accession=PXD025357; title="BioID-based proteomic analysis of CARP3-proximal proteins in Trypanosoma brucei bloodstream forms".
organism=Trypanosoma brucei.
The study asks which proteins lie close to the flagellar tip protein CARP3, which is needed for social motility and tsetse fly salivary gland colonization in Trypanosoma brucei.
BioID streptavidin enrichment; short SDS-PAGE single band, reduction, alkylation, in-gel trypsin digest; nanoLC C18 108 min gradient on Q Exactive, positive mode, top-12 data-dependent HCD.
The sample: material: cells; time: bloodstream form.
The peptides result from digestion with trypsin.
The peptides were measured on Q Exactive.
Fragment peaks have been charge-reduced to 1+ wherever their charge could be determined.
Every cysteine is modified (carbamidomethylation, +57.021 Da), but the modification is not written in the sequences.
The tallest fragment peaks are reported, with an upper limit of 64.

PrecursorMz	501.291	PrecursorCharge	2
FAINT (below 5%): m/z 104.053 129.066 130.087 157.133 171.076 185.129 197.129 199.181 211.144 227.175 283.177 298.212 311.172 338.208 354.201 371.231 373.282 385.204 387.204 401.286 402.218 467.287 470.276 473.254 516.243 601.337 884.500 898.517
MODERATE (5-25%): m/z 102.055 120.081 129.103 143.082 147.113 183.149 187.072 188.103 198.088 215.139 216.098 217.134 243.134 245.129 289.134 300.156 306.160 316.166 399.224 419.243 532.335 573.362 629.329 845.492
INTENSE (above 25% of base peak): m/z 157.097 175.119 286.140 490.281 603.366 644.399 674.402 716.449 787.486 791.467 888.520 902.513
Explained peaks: 175.119 [y1]; 306.160 [y2]; 419.243 [y3]; 490.281 [y4]; 603.366 [y5]; 716.449 [y6]; 845.492 [y7]; 902.513 [y8]; 157.097 [b2]; 286.140 [b3]; 399.224 [b4]; 289.134 [y2-17]; 402.218 [y3-17]; 473.254 [y4-17]; 884.500 [y8-18]; 129.103 [a2]; 371.231 [a4]; 157.133 [int. LA-28]; 185.129 [int. LA]; 187.072 [int. GE]; 199.181 [int. LL-28]; 215.139 [int. EL-28]; 227.175 [int. LL]; 243.134 [int. EL]; 298.212 [int. LLA]; 300.156 [int. GEL]; 102.055 [immonium E]; 104.053 [immonium M]
Proposed sequence: VGELLALMR (0.90)
PTMs: none
Molecular formula: C44H80N12O12S
Monoisotopic mass: 1000.5739 Da
Matched intensity: 59%
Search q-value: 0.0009
From protein: Flagellar attachment zone protein 1 conserved domain-containing protein (1F7.250, Q586D0)
Protein positions: 3031-3039
Taxon: Trypanosoma brucei
Order not shown by the fragments: none